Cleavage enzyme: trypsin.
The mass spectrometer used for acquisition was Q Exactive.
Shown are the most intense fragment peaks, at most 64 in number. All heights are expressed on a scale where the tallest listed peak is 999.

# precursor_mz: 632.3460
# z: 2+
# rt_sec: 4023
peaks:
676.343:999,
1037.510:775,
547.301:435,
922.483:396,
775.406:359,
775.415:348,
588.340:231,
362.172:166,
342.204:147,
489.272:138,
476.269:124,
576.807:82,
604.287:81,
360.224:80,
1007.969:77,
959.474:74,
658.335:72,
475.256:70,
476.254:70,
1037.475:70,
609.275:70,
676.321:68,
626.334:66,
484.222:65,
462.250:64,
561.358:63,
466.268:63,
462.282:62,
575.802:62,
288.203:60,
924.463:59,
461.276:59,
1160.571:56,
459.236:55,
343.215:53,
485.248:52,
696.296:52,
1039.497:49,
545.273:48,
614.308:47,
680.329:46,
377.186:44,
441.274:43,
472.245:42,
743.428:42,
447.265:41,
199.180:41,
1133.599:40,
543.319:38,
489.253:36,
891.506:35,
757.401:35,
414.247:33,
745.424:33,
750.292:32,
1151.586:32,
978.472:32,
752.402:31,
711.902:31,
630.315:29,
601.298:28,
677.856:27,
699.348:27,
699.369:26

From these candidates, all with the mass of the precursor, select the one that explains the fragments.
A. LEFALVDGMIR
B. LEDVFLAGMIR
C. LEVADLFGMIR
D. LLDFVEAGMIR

D (LLDFVEAGMIR). Matched b and y ions by option: 3 for A, 5 for B, 5 for C and 11 for D.

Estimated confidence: secure
Fragment matches:
mz,ion
676.343,y6
1037.510,y9
547.301,y5
922.483,y8
775.415,y7
588.340,b5
362.172,int(DFV)
342.204,b3
489.272,b4
476.269,y4
658.335,y6-H2O
475.256,int(LDFV)
575.802,y10²⁺
288.203,y2
461.276,a4
459.236,y4-NH3
199.180,a2
757.401,y7-H2O
699.369,b6-H2O